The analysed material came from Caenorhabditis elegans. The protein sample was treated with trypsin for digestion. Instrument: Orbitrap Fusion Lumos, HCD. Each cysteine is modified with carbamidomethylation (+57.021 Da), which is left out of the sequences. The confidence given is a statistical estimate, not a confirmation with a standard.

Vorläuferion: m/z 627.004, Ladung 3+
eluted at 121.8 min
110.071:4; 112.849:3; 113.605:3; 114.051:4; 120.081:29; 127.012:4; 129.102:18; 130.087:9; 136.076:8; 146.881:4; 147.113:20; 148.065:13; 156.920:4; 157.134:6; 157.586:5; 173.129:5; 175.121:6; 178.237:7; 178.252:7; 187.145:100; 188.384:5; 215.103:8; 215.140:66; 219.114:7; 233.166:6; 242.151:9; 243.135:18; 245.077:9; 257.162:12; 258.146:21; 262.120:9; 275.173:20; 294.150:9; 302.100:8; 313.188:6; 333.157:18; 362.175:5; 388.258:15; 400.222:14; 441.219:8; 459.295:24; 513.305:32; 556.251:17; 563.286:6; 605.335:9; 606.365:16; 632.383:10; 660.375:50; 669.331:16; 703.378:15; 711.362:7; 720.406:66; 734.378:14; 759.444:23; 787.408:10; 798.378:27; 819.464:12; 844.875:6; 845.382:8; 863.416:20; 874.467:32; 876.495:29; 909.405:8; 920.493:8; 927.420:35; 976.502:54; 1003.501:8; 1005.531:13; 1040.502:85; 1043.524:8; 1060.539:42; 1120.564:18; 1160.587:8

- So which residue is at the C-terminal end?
  K, that is, lysine.

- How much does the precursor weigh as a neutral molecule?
  M = (m/z − 1.00728) × 3 = 1877.990 Da.

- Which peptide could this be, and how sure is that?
  KGDVIFVDEGVNFAIQK
Posterior probability: 99%
Also possible: none in contention

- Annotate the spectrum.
    120.08 immonium F
  129.10 y_1-H2O
  130.09 y_1-NH3
  147.11 y_1
  215.10 int DV
  219.11 int FA
  242.15 int IQ
  245.08 int DE
  257.16 y_2-H2O
  258.15 y_2-NH3
  262.12 int NF
  275.17 y_2
  302.10 int DEG
  313.19 int AIQ
  333.16 int NFA
  362.18 int FVD
  388.26 y_3
  400.22 b_4
  459.30 y_4
  513.31 b_5
  606.37 y_5
  632.38 a_6
  660.38 b_6
  703.38 y_6-NH3
  720.41 y_6
  759.44 b_7
  819.46 y_7
  874.47 b_8
  876.50 y_8
  1003.50 b_9
  1005.53 y_9
  1043.52 b_10-NH3
  1060.54 b_10
  1120.56 y_10
Likely also present: TILEEIDFM(ox)K [z=2] - b_2 215.14, y_2 294.15, y_3 441.22, y_5 669.33, y_6 798.38, y_7 927.42, y_8 1040.50